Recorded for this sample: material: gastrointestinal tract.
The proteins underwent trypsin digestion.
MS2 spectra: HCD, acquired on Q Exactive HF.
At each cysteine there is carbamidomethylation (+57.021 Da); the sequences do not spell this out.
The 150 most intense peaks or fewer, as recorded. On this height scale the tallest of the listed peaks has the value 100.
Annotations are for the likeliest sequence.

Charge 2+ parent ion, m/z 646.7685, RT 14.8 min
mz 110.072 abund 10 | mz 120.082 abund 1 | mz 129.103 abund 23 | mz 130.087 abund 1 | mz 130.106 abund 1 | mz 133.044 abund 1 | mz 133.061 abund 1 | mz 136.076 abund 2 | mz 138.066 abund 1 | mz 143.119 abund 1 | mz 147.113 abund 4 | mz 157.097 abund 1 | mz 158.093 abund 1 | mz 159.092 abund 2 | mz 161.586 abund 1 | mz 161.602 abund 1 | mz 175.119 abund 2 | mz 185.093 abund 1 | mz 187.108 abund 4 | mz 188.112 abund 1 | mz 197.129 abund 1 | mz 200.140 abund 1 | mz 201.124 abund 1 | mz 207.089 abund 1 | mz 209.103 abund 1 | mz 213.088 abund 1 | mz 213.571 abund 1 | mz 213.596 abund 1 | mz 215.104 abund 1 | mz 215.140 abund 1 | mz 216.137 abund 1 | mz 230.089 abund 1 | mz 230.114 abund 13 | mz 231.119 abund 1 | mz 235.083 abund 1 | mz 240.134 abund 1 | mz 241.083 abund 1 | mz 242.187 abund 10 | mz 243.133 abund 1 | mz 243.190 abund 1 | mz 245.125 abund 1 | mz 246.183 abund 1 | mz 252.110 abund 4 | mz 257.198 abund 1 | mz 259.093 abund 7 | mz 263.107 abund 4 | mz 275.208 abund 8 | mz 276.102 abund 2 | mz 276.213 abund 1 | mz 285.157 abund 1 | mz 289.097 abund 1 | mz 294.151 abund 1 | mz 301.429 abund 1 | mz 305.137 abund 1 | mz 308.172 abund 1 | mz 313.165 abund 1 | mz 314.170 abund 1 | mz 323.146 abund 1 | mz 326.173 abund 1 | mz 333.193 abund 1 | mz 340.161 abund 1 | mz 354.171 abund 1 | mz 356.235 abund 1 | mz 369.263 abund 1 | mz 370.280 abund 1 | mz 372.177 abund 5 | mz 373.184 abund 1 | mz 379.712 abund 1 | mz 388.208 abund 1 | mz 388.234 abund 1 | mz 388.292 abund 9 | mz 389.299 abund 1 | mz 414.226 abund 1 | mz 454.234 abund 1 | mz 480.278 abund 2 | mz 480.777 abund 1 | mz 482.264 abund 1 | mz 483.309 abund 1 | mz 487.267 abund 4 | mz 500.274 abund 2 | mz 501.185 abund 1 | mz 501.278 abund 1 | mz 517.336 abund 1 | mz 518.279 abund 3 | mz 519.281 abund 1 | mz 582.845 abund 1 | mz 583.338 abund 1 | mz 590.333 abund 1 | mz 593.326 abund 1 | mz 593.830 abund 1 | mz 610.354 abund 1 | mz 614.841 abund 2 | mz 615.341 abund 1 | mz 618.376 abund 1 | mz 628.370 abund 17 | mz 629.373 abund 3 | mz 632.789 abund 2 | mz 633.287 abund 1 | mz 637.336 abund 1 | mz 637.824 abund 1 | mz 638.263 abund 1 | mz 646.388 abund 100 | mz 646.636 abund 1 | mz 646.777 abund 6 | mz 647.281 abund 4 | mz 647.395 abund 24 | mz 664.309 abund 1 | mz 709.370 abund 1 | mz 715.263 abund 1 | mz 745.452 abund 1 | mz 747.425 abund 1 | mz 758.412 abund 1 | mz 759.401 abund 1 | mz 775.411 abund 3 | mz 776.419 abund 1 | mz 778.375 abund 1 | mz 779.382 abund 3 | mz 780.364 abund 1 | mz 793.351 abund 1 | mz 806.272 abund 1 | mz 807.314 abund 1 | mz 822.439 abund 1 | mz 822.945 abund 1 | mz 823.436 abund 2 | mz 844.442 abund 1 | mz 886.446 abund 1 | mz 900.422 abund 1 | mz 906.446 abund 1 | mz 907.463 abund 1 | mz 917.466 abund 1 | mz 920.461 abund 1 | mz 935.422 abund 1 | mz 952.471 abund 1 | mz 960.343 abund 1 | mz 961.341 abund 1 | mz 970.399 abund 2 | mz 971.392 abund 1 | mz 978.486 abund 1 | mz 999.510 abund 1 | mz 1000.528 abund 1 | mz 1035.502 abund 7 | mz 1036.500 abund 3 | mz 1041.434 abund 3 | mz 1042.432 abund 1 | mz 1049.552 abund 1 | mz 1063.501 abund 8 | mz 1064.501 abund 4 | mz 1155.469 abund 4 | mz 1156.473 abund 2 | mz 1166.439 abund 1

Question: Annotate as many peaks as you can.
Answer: y1 +K 147.113, y2 +W 333.193, y4 +PG 487.267, y6 +CC 807.314, y7 +Y 970.399, y8 +A 1041.434, y9 +N 1155.469, b2 +HN 252.110, b3 +A 323.146, b6 +YCC 806.272, b8 +PG 960.343, y1-H2O 129.103, y1-NH3 130.087, b2-NH3 235.083, b3-H2O 305.137, precursor-NH3++ 638.263, imm(H) 110.072, imm(C(cam)) 133.044, imm(Y) 136.076, imm(W) 159.092, y1-H2O M+1 130.106, b8 M+1 961.341, y8 M+1 1042.432, y9 M+1 1156.473

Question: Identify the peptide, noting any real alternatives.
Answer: {"HNAYCCPGWK": 0.99}

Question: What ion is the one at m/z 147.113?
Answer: The ion y1 gives the peak at m/z 147.113; it corresponds to the last residue (K), charge 1+.

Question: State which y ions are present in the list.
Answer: y1, y2, y4, y6, y7, y8 and y9.